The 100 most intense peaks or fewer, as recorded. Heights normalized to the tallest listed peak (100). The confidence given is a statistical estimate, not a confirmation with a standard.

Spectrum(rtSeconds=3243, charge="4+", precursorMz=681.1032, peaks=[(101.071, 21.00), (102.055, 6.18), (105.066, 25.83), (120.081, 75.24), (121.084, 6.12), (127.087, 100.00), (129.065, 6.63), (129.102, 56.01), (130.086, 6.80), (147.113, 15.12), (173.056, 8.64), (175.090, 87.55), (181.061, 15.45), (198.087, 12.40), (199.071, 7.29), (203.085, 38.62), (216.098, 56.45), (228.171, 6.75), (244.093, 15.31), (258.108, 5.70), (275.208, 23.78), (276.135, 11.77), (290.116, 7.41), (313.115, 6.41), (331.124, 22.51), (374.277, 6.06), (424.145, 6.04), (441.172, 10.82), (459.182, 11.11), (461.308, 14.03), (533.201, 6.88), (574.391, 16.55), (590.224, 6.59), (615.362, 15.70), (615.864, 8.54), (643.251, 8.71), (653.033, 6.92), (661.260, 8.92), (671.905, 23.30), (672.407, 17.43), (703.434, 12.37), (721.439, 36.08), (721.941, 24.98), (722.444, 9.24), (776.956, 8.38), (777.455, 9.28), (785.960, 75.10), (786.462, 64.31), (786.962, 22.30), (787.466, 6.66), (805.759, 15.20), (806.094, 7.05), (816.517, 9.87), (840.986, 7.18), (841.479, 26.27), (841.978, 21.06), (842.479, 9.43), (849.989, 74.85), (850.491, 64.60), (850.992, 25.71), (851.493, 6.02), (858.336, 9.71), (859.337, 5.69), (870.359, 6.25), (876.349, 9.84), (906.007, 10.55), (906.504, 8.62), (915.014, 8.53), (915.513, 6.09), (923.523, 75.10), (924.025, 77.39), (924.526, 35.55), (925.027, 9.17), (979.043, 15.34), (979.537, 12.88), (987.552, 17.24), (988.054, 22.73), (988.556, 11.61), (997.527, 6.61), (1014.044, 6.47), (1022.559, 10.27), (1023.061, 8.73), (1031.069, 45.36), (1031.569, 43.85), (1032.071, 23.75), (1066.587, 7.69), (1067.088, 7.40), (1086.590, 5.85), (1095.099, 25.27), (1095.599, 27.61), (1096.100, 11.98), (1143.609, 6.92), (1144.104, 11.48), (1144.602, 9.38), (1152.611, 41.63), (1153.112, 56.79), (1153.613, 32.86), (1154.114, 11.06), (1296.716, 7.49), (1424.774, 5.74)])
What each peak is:
147.113 → y1
275.208 → y2
374.277 → y3
461.308 → y4
574.391 → y5
703.434 → y6
816.517 → y7
615.362 → y10++
671.905 → y11++
721.439 → y12++
785.960 → y13++
849.989 → y14++
923.523 → y15++
987.552 → y16++
1031.069 → y17++
1066.587 → y18++
1095.099 → y19++
1152.611 → y20++
203.085 → b2
290.116 → b3
533.201 → b5
590.224 → b6
661.260 → b7
876.349 → b9
129.102 → y1-H2O
130.086 → y1-NH3
776.956 → y13-H2O++
840.986 → y14-H2O++
841.479 → y14-NH3++
915.014 → y15-NH3++
979.043 → y16-NH3++
1022.559 → y17-NH3++
1086.590 → y19-NH3++
1143.609 → y20-H2O++
1144.104 → y20-NH3++
643.251 → b7-H2O
858.336 → b9-H2O
175.090 → a2
129.065 → int GA
173.056 → int DG
198.087 → int SQ-H2O
216.098 → int SQ
228.171 → int VK
244.093 → int QD
258.108 → int QE
276.135 → int QF
313.115 → int SQD-H2O
331.124 → int SQD
101.071 → imm. Q
102.055 → imm. E
120.081 → imm. F
121.084 → imm. F isotope
615.864 → y10++ isotope
672.407 → y11++ isotope
721.941 → y12++ isotope
722.444 → y12++ 2nd isotope
777.455 → y13-H2O++ isotope
786.462 → y13++ isotope
786.962 → y13++ 2nd isotope
787.466 → y13++ 3rd isotope
841.978 → y14-NH3++ isotope
842.479 → y14-NH3++ 2nd isotope
850.491 → y14++ isotope
850.992 → y14++ 2nd isotope
851.493 → y14++ 3rd isotope
859.337 → b9-H2O isotope
915.513 → y15-NH3++ isotope
924.025 → y15++ isotope
924.526 → y15++ 2nd isotope
925.027 → y15++ 3rd isotope
979.537 → y16-NH3++ isotope
988.054 → y16++ isotope
988.556 → y16++ 2nd isotope
1023.061 → y17-NH3++ isotope
1031.569 → y17++ isotope
1032.071 → y17++ 2nd isotope
1067.088 → y18++ isotope
1095.599 → y19++ isotope
1096.100 → y19++ 2nd isotope
1144.602 → y20-NH3++ isotope
1153.112 → y20++ isotope
1153.613 → y20++ 2nd isotope
1154.114 → y20++ 3rd isotope
Rank 1: AMSQDGASQFQEVIRQELELSVKK (confidence 99%)
Theoretical neutral mass: 2720.3803 Da
Error: +1.2 ppm
Backbone bonds with an ion: 20 of 23
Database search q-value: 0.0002
Protein match: UTP--glucose-1-phosphate uridylyltransferase (UGP2, Q16851)
Location: 11-34
Measured neutral mass: 2720.384 Da
Order taken from the database: A1-M2, R15-E17

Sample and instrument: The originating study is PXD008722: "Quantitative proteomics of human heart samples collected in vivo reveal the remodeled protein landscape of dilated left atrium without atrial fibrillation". The origin of the sample is Homo sapiens. Sample conditions: material: right atrium biopsy; clinical group: mitral valve regurgitation; fraction: 1. Digested with trypsin. Mass spectrometer: Q Exactive. Fragmentation method: HCD.